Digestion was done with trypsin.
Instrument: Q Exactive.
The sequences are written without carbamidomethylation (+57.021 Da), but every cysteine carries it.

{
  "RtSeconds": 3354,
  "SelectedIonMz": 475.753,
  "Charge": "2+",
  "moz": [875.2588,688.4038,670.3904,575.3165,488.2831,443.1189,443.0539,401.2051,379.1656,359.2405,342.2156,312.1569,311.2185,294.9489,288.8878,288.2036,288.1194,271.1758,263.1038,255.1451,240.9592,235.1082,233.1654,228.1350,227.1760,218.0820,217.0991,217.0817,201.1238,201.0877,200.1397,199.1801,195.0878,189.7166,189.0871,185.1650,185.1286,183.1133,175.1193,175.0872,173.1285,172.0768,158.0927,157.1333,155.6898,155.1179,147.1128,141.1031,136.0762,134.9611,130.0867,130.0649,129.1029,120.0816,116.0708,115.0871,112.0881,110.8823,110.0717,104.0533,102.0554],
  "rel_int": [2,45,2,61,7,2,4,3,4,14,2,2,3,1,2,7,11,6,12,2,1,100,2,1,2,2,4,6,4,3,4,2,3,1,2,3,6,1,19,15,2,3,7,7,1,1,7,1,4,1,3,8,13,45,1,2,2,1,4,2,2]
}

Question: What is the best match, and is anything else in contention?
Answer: DFLSEAIR (confidence 0.99)

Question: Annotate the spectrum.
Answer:
| m/z | ion |
|---|---|
| 235.1082 | a2 |
| 575.3165 | y5 |
| 688.4038 | y6 |
| 120.0816 | immonium F |
| 175.1193 | y1 |
| 359.2405 | y3 |
| 263.1038 | b2 |
| 288.1194 | int. SEA |
| 157.1333 | int. AI-CO |
| 158.0927 | y1-NH3 |
| 488.2831 | y4 |
| 288.2036 | y2 |
| 185.1286 | int. AI |
| 217.0817 | int. SE |
| 271.1758 | y2-NH3 |
| 201.1238 | int. LS |
| 401.2051 | int. LSEA |
| 201.0877 | int. EA |
| 102.0554 | immonium E |
| 189.0871 | int. SE-CO |
| 670.3904 | y6-H2O |
| 112.0881 | immonium R-NH3 |
| 342.2156 | y3-NH3 |
| 173.1285 | int. LS-CO |
| 183.1133 | int. LS-H2O |

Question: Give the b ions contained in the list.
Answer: b2.